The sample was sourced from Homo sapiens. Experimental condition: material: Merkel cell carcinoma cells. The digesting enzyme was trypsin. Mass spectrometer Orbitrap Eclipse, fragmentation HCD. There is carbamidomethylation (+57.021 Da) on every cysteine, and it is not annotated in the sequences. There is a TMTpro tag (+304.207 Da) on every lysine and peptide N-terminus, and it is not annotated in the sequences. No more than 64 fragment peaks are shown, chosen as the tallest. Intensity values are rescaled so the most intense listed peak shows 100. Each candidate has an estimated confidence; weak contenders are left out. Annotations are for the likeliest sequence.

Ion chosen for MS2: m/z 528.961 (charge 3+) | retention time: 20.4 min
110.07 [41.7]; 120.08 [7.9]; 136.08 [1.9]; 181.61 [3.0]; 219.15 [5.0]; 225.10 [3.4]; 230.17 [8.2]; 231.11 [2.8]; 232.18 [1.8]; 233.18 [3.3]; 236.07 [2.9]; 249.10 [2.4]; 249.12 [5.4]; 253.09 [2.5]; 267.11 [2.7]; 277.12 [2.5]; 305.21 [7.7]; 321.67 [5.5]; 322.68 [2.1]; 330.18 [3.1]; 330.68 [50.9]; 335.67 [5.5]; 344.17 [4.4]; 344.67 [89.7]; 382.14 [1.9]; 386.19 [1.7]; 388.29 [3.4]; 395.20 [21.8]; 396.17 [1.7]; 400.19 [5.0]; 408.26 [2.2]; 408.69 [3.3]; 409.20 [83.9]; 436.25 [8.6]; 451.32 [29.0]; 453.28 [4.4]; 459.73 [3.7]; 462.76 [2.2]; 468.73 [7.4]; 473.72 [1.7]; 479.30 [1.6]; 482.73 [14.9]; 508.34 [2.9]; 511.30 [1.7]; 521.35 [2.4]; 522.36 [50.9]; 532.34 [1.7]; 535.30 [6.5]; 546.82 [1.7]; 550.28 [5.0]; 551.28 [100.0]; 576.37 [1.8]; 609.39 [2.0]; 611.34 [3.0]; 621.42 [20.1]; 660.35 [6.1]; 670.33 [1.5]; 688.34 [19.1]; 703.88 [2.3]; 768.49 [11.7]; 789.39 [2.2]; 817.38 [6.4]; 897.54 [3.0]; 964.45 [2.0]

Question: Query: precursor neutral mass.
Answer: The calculation (m/z − 1.00728) × 3 returns 1583.861 Da.

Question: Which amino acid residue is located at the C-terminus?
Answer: That is lysine (K).

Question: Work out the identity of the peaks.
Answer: 451.32 (y(1)); 522.36 (y(2)); 621.42 (y(3)); 768.49 (y(4)); 897.54 (y(5)); 436.25 (b(1)); 551.28 (b(2)); 688.34 (b(3)); 344.67 (b(3)++); 817.38 (b(4)); 409.20 (b(4)++); 964.45 (b(5)); 482.73 (b(5)++); 670.33 (b(3)-H2O); 335.67 (b(3)-H2O++); 400.19 (b(4)-H2O++); 473.72 (b(5)-H2O++); 408.26 (a(1)); 660.35 (a(3)); 789.39 (a(4)); 225.10 (int DH-CO); 249.10 (int HE-H2O); 249.12 (int EF-CO); 253.09 (int DH); 267.11 (int HE); 277.12 (int EF); 382.14 (int DHE); 110.07 (imm H); 120.08 (imm F); 305.21 (whole tag)

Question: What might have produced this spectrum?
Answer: MDHEFVAK (near certain)

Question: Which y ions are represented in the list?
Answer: y1, y2, y3, y4 and y5.